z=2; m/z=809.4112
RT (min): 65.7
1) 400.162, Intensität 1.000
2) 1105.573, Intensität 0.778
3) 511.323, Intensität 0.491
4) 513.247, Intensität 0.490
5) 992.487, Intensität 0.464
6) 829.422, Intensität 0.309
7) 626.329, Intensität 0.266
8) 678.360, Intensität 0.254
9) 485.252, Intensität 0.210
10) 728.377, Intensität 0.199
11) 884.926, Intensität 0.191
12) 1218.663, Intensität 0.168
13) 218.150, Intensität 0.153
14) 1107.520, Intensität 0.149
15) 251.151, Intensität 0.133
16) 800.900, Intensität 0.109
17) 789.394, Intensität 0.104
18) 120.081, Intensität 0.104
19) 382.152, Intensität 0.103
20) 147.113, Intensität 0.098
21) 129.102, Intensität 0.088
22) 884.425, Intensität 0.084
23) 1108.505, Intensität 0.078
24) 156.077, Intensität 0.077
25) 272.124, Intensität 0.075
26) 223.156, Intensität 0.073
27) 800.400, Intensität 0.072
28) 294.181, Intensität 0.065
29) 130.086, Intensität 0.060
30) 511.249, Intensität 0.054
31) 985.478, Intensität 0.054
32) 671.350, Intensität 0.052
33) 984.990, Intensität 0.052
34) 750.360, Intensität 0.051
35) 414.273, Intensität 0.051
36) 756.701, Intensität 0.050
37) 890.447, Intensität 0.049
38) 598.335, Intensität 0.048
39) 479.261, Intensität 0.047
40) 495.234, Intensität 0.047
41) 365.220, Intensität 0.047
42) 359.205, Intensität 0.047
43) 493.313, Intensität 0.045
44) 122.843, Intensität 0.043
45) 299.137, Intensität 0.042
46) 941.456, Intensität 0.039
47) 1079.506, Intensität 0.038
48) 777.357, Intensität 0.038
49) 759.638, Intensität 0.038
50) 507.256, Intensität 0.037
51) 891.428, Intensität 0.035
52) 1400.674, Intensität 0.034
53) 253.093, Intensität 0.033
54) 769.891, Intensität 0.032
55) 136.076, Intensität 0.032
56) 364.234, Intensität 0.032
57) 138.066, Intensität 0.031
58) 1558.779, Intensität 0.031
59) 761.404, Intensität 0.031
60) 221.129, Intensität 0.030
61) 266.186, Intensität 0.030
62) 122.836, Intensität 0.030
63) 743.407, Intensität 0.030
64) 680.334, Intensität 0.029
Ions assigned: y1 +K = 147.11 | y2 +A = 218.15 | y4 +PV = 414.27 | y5 +P = 511.32 | y6 +C(+57.02) = 671.35 | y7 +G = 728.38 | y8 +T = 829.42 | y9 +Y = 992.49 | y10 +L = 1105.57 | y11 +I = 1218.66 | y12 2+ +H = 678.36 | b3 +FDH = 400.16 | b4 +I = 513.25 | b5 +L = 626.33 | b6 +Y = 789.39 | b7 +T = 890.45 | b12 = 1400.67 | y1-H2O = 129.10 | y1-NH3 = 130.09 | b3-H2O = 382.15 | b4-H2O = 495.23 | a4 = 485.25 | a5 = 598.34 | a6 = 761.40 | prec-H2O 2+ = 800.40 | prec-NH3 2+ = 800.90 | internal HI-CO = 223.16 | internal HI = 251.15 | internal DH = 253.09 | internal PPV = 294.18 | internal HIL = 364.23 | internal PPVA = 365.22 | internal DHIL = 479.26 | immonium F = 120.08 | immonium Y = 136.08
Match: FDHILYTGC(+57.02)PPVAK 0.99
Monoisotopic mass: 1616.8021 Da; Mass error: +3.6 ppm; Intensity explained: 80%; Neutral mass: 1616.808 Da; Residues the ladder does not order: F1-D2, P11-V12

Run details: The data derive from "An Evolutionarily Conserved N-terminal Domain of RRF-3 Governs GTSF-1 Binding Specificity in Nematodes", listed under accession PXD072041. Species in the dataset: Caenorhabditis briggsae and Pristionchus pacificus. Sample details: material: whole animals (gravid adults); genotype: wild type; treatment: IgG control (rabbit IgG); time: adult; extract: immunoprecipitation. Protease used: trypsin. Note that the data were acquired on Q Exactive Plus with HCD fragmentation.